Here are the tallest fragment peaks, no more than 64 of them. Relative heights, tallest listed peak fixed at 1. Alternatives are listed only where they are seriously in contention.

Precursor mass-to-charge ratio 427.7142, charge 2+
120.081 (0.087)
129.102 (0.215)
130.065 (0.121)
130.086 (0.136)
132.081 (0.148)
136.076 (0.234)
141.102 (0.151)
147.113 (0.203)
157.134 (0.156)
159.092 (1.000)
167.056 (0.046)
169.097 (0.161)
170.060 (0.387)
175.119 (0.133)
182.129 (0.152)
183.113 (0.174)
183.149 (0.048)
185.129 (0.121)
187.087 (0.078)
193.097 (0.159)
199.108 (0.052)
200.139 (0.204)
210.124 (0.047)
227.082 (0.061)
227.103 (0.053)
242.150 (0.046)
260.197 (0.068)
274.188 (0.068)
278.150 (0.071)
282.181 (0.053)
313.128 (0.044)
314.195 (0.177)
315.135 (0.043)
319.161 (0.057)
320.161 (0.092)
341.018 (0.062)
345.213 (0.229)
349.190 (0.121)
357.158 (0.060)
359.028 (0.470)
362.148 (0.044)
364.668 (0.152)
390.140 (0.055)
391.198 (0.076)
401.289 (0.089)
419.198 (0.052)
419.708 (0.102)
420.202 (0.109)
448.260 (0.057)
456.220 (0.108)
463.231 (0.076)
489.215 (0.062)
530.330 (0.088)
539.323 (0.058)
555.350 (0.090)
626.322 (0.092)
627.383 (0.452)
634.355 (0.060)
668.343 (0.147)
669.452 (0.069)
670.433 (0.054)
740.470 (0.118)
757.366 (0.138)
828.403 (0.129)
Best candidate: WGYVAMK (0.90)
Modifications: none | Calculated mass: 853.4156 Da | Error: -2.1 ppm | Share of listed intensity explained: 28% | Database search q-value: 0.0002 | Protein: Sterol O-acyltransferase 1 (SOAT1, P35610) | Location: 320-326 | Neutral mass: 853.414 Da
Peak labels:
147.113  y1
278.150  y2
349.190  y3
448.260  y4
668.343  y6
129.102  y1-H2O
130.086  y1-NH3
419.198  precursor-NH3++
320.161  int(GYV)
391.198  int(GYVA)
136.076  Imm-Y
159.092  Imm-W

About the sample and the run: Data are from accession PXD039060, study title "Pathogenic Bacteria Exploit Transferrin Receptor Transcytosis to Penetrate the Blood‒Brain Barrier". The sample was obtained from Homo sapiens. Conditions of this sample: strain: HBMEC (human brain microvascular endothelial cells). The protein sample was treated with trypsin for digestion. Precursors were fragmented using HCD; instrument: Q Exactive HF.